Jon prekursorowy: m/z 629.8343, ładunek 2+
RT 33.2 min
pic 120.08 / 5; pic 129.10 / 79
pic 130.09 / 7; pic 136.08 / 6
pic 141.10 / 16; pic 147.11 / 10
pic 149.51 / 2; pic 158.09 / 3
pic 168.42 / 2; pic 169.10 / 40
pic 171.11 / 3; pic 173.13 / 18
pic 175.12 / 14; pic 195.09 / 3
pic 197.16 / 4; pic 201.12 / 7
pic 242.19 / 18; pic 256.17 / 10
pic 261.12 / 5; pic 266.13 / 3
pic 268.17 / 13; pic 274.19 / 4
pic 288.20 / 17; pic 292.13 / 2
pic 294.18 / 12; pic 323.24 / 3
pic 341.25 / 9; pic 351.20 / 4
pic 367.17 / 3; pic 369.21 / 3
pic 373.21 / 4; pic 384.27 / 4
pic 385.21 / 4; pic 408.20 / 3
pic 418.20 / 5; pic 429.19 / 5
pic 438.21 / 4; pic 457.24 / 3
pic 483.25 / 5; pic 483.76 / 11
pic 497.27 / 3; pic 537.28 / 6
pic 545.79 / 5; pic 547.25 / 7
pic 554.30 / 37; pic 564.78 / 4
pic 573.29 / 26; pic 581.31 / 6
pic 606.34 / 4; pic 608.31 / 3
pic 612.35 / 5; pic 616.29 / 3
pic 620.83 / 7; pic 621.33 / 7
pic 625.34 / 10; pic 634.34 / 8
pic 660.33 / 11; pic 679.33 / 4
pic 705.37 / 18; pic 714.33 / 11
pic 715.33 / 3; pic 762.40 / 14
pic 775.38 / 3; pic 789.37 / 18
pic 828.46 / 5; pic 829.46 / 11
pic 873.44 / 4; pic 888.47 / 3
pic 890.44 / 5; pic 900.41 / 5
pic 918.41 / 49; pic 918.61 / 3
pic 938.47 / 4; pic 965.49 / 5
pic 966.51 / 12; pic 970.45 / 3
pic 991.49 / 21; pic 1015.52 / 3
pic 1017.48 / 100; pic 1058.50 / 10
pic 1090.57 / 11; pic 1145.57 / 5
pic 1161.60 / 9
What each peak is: 175.12 (y1 +R), 418.20 (y3 +NE), 547.25 (y4 +E), 660.33 (y5 +L), 789.37 (y6 +E), 918.41 (y7 +E), 1017.48 (y8 +V), 1145.57 (y9 +K), 573.29 (y9++), 242.19 (b2 +IK), 341.25 (b3 +V), 158.09 (y1-NH3), 900.41 (y7-H2O), 564.78 (y9-NH3++), 323.24 (b3-H2O), 620.83 (p-H2O++), 621.33 (p-NH3++)
Best candidate: IKVEELENER (very strong)
Modified residues: none; Molecular formula: C53H91N15O20; Calculated mass: 1257.6565 Da; Error: -1.9 ppm; Intensity explained: 34%; Bond coverage: 8 of 9; Species: Homo sapiens; Measured neutral mass: 1257.654 Da; Stretches of unproven order: N8-E9

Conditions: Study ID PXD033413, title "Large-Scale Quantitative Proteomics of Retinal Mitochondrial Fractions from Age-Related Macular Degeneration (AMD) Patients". The analysed material came from Homo sapiens. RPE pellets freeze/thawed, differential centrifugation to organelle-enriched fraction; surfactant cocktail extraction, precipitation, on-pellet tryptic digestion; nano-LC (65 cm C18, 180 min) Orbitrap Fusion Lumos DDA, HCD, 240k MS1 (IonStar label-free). Digestion was done with trypsin. Which instrument? Orbitrap Fusion Lumos.